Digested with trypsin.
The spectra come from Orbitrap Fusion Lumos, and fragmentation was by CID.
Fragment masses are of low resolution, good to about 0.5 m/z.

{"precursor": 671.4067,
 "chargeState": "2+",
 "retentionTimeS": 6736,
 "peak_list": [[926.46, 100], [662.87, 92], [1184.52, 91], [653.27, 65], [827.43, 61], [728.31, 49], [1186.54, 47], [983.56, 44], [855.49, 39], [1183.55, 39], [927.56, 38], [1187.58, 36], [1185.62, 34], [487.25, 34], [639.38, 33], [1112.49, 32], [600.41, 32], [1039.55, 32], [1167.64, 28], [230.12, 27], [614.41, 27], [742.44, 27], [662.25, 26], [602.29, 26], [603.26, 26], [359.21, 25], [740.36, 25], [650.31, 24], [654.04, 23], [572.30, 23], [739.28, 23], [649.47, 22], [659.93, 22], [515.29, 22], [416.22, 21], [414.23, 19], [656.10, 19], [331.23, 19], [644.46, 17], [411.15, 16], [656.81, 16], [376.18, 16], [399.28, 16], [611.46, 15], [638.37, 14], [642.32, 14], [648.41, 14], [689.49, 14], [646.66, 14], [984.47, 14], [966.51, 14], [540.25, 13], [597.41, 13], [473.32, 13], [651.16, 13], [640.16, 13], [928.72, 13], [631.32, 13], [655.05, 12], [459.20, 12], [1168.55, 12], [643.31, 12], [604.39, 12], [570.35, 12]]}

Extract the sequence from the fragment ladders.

With a charge of 2+, the precursor at m/z 671.4067 amounts to 1340.799 Da as a neutral molecule.

Beginning at water plus a proton (19.018), read the y ions from the C-terminus:
y 416.22: +397.20 = a gap, left open
y 515.29: +99.07 = V
y 614.41: +99.12 = V
y 742.44: +128.03 = Q
y 855.49: +113.05 = L/I
y 983.56: +128.07 = Q
Between the last y ion and the whole peptide (MH+): 358.25 = E with the terminal +229.16

We read the b series from the N-terminus, starting from a proton (1.007):
b1 359.21: +358.20 = E with the terminal +229.16
b2 487.25: +128.04 = Q
b3 600.41: +113.16 = L/I
b4 728.31: +127.90 = Q
b5 827.43: +99.12 = V
b6 926.46: +99.03 = V
b7 1039.55: +113.09 = L/I
b8 1167.64: +128.09 = Q
(MH+ - H2O) less the final b ion: 156.16 = R

Peptide matched to the spectrum: [+229.1629]-EQLQVVLQR, computed mass 1340.798 Da. Telling L from I takes more than these masses.

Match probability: 99%
Fragment assignments: {"416.22": "y3", "515.29": "y4", "614.41": "y5", "742.44": "y6", "855.49": "y7", "983.56": "y8", "359.21": "b1", "487.25": "b2", "600.41": "b3", "728.31": "b4", "827.43": "b5", "926.46": "b6", "1039.55": "b7", "1167.64": "b8", "966.51": "y8-NH3", "331.23": "a1", "459.20": "a2", "572.30": "a3", "662.25": "prec-H2O²⁺", "927.56": "b6 iso1", "984.47": "y8 iso1", "1168.55": "b8 iso1"}